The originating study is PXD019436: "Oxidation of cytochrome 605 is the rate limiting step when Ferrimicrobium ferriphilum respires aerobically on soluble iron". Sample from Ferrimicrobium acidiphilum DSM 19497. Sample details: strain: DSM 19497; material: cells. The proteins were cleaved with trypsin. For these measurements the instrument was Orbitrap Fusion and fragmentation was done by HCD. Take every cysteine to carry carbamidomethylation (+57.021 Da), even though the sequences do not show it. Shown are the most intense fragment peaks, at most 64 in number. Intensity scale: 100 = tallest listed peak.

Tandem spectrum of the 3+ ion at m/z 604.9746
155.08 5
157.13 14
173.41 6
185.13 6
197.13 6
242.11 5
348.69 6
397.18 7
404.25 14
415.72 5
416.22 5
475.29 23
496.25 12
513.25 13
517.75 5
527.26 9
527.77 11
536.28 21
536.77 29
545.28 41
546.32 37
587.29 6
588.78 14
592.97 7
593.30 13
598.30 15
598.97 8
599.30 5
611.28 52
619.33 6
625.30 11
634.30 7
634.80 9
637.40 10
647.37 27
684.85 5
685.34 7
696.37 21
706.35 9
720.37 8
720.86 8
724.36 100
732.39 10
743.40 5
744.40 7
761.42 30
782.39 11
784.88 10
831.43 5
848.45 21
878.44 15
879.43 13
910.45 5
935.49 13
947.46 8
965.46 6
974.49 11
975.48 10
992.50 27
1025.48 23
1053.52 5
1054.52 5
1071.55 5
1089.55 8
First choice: ASTHVDIPGSSNTAAGSLK (prob. 99%)
PTMs: none; Calculated mass: 1811.9014 Da; Precursor error: +0.3 ppm; Explained intensity: 71%; Cleavages seen: 12 of 18; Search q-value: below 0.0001; Protein: L,D-transpeptidase catalytic domain (FEAC_13390, A0A0D8FX41); Position in protein: 171-189; Organism: Ferrimicrobium acidiphilum; Precursor neutral mass: 1811.902 Da
Fragment matches: 155.08 (int PG), 242.11 (b3-H2O), 397.18 (b4), 404.25 (y4), 415.72 (y9-H2O²⁺), 416.22 (y9-NH3²⁺), 475.29 (y5), 496.25 (b5), 517.75 (b11-H2O²⁺), 536.28 (y12-H2O²⁺), 536.77 (y12-NH3²⁺), 545.28 (y12²⁺), 546.32 (y6), 598.97 (precursor-H2O³⁺), 599.30 (precursor-NH3³⁺), 611.28 (b6), 625.30 (b13-H2O²⁺), 634.30 (b13²⁺), 634.80 (b13²⁺ M+1), 647.37 (y7), 696.37 (a7), 706.35 (b7-H2O), 724.36 (b7), 743.40 (y8-H2O), 761.42 (y8), 831.43 (y9-NH3), 848.45 (y9), 878.44 (b9), 935.49 (y10), 947.46 (b10-H2O), 965.46 (b10), 974.49 (y11-H2O), 975.48 (y11-NH3), 992.50 (y11), 1071.55 (y12-H2O), 1089.55 (y12)